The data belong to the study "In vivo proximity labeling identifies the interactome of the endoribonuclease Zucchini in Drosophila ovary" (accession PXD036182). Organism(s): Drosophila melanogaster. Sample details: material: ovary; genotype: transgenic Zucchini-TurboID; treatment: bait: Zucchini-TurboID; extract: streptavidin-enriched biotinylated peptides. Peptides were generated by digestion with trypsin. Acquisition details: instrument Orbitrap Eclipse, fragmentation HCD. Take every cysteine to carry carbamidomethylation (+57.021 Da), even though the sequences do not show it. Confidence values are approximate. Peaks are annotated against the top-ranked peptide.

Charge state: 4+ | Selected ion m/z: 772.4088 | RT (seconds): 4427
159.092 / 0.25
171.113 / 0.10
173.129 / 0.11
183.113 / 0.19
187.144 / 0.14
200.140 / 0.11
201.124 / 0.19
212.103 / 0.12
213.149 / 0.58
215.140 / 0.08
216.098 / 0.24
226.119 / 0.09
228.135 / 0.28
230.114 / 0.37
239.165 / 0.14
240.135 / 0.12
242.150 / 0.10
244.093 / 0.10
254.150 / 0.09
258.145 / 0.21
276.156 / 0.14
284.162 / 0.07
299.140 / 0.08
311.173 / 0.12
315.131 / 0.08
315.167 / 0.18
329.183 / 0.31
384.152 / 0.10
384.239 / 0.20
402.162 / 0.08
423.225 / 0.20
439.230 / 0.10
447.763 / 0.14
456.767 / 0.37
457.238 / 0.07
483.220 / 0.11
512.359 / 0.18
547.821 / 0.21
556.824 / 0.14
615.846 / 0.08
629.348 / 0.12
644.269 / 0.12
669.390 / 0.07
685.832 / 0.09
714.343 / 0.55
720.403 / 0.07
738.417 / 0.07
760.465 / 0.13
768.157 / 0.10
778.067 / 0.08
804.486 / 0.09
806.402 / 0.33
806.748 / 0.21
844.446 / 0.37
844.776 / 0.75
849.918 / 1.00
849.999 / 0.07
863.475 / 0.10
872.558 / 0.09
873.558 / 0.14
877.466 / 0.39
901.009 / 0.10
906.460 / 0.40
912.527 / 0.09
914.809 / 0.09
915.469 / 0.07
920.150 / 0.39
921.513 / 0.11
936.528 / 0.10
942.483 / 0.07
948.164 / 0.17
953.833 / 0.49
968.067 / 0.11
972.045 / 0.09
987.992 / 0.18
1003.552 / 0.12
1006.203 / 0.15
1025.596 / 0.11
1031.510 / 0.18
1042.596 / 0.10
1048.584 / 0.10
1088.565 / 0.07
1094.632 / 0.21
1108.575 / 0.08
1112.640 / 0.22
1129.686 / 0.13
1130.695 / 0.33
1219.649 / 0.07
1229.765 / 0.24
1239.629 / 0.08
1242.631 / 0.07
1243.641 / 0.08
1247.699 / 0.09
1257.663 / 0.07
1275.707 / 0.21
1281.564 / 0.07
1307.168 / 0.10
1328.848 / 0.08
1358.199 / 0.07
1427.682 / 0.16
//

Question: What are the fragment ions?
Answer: 171.113 internal LG, 173.129 internal VT-CO, 183.113 internal VT-H2O, 200.140 a3, 201.124 internal VT, 212.103 internal TQ-H2O, 216.098 internal SQ, 228.135 b3, 230.114 internal TQ, 242.150 internal ALG, 258.145 y2-H2O, 276.156 y2, 311.173 b4-H2O, 329.183 b4, 423.225 y3, 439.230 b5-H2O, 447.763 b9-H2O^2+, 456.767 b9^2+, 457.238 b5, 547.821 b11-H2O^2+, 556.824 b11^2+, 629.348 b12-H2O^2+, 669.390 b7, 685.832 y11^2+, 714.343 y12^2+, 738.417 b14^2+, 768.157 precursor-NH3^4+, 806.402 y14^2+, 806.748 y21^3+, 844.446 y22^3+, 844.776 y22^3+ 13C, 849.918 y15^2+, 877.466 y23^3+, 906.460 y16^2+, 912.527 b9, 920.150 y24^3+, 953.833 y25^3+, 987.992 y17^2+, 1031.510 y18^2+, 1094.632 b11-H2O, 1108.575 y9, 1112.640 b11, 1275.707 b12, 1427.682 y12

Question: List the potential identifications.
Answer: AGVTQVLSRLSYISALGMMTRVNSQFEK - 99%

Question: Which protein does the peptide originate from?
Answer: DNA-directed RNA polymerase III subunit RPC2 (Polr3B, P25167), residues 441 to 468.

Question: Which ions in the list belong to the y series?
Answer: y2, y3, y9, y11, y12, y14, y15, y16, y17, y18, y21, y22, y23, y24 and y25.

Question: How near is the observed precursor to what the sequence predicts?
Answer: By calculation the m/z is 772.4086, which means an error of +0.3 ppm.